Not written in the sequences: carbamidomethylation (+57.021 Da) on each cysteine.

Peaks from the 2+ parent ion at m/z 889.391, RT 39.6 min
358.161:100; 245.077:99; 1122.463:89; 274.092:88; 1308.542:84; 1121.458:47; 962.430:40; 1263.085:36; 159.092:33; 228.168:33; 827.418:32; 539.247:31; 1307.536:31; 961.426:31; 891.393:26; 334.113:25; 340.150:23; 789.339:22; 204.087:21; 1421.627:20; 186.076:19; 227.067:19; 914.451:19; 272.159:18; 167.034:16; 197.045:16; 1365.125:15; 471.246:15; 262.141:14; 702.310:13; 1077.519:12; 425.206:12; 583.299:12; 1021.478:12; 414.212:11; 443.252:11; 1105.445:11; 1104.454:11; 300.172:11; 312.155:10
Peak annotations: 358.16 -> b3, 245.08 -> b2, 1121.46 -> y9, 159.09 -> immonium W, 539.25 -> y4, 1307.54 -> y10, 961.43 -> y8, 340.15 -> b3-H2O, 789.34 -> y6, 227.07 -> b2-H2O, 471.25 -> b4, 262.14 -> y2, 702.31 -> y5, 425.21 -> y3, 443.25 -> a4, 300.17 -> internal-LW
Peptide call: EDLLWCATSYNYDK [near certain, 99%]
Chemical formula: C79H112N18O27S | Theoretical neutral mass: 1776.7665 Da | Intensity explained: 43% | Bonds covered: 10 of 13 | Protein match: Epididymal sperm-binding protein 1 (ELSPBP1, A0A9L0SM97) | Species: Equus caballus | Observed mass: 1776.767 Da | Order not fixed by the main ion series: E1-D2, A7-T8, D13-K14

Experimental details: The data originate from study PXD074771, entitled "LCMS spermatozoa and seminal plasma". The material is from Equus caballus. Paired proteomic comparison of seminal plasma and spermatozoa fractions obtained from the same ejaculates of adult stallions. The aim is to compare abundance-based functional specialization between the two semen compartments. Ejaculates separated into seminal plasma and sperm pellet; proteins digested and analysed by Vanquish nanoLC with Orbitrap Exploris 240 in DDA mode; Sequest HT search against horse UniProt proteome, 1% FDR. Conditions of this sample: material: seminal plasma. Proteins were subjected to digestion with trypsin. Which fragmentation method? HCD.